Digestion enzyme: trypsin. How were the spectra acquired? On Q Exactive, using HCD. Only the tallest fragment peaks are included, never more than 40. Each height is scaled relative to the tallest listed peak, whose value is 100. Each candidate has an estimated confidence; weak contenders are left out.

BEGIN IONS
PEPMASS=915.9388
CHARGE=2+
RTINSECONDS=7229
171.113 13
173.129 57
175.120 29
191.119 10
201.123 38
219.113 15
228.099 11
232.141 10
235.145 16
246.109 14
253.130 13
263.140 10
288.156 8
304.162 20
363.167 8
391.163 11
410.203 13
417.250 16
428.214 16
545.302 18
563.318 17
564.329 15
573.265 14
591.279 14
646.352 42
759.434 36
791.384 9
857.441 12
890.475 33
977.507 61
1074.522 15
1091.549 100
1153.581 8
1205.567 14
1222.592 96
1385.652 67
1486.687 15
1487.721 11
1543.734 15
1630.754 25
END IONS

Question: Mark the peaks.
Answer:
173.129	a2
175.120	y1
201.123	b2
228.099	int SGT-H2O
246.109	int SGT
288.156	b3
304.162	y2
417.250	y3
428.214	b5-H2O
545.302	y4
591.279	b6-H2O
646.352	y5
759.434	y6
890.475	y7
977.507	y8
1074.522	y9-NH3
1091.549	y9
1205.567	y10-NH3
1222.592	y10
1385.652	y11
1543.734	y13
1630.754	y14

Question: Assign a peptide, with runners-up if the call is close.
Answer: SLSGTYMNSMLTQIER
ID confidence: 99%
Not ruled out: none

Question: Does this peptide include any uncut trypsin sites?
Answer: Missed cleavages: none.